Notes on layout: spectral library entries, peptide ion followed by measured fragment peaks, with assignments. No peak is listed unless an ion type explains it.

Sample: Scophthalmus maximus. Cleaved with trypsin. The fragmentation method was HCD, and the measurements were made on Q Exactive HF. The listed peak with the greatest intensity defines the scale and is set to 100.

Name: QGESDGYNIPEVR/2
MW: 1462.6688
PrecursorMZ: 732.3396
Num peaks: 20
136.075 11 imm Y
175.119 21 y1
186.088 12 b2
274.187 19 y2
298.103 14 b3-NH3
315.131 13 b3
499.176 12 b5-H2O
500.282 100 y4
557.178 11 b6-NH3
613.368 14 y5
723.337 80 parent-H2O^2+
727.410 31 y6
834.280 6 b8-NH3
890.480 14 y7
946.405 6 b9-H2O
947.483 34 y8
1062.524 17 y9
1149.552 31 y10
1278.590 10 y11
1335.614 8 y12
Match probability: 99%